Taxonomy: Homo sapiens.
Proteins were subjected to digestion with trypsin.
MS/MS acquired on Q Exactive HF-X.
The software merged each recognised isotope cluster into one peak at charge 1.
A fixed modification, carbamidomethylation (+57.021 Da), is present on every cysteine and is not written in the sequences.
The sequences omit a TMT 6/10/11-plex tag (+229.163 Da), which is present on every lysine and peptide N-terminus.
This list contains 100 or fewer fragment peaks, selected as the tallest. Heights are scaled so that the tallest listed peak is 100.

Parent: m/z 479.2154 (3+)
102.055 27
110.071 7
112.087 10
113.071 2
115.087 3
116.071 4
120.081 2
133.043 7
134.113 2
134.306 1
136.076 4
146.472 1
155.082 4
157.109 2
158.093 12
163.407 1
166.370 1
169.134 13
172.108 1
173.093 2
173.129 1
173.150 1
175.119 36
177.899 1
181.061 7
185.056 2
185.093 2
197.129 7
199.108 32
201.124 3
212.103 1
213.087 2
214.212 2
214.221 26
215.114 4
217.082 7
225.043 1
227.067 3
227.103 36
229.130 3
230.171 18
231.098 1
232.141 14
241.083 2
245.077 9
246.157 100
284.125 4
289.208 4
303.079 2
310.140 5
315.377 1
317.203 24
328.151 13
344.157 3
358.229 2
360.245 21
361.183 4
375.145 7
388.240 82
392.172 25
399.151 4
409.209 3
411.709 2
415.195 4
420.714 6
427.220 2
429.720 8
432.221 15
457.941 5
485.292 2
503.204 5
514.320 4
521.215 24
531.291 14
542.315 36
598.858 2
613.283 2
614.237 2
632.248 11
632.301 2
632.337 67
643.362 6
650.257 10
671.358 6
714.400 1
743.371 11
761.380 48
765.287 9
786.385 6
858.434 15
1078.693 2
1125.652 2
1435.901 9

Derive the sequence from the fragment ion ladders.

For precursor m/z 479.2154 and charge 3+: neutral mass 1434.624 Da.

We read the y series from the C-terminus, starting from water plus a proton (19.018):
y1 175.119: +156.101 = R
y2 232.141: +57.022 = G
y3 392.172: +160.031 = C(+57.02)
y4 521.215: +129.043 = E
y5 650.257: +129.042 = E
y6 765.287: +115.030 = D
MH+ minus the last y ion: 670.34 = a stretch of undetermined residues

b series | from N-terminus | start H+ (1.007):
b1 317.203: +316.196 = S with the terminal +229.16
b2 388.240: +71.037 = A
b3 485.292: +97.052 = P
b4 542.315: +57.023 = G
b5 671.358: +129.043 = E
b6 786.385: +115.027 = D

So the match is SAPGEDEECGR, and its mass works out to 1434.625 Da.

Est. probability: 99%
Peaks accounted for: Imm-E 102.06, Imm-R-NH3 112.09, Imm-C(cam) 133.04, y1-H2O 157.11, y1-NH3 158.09, y1 175.12, y2-NH3 215.11, whole tag 230.17, y2 232.14, int PGE 284.13, a1 289.21, b1 317.20, a2 360.25, y3-NH3 375.15, b2 388.24, y3 392.17, int PGED 399.15, b3 485.29, y4-H2O 503.20, a4 514.32, y4 521.22, b4 542.32, y5-H2O 632.25, a5 643.36, y5 650.26, b5 671.36, y6 765.29, b6 786.39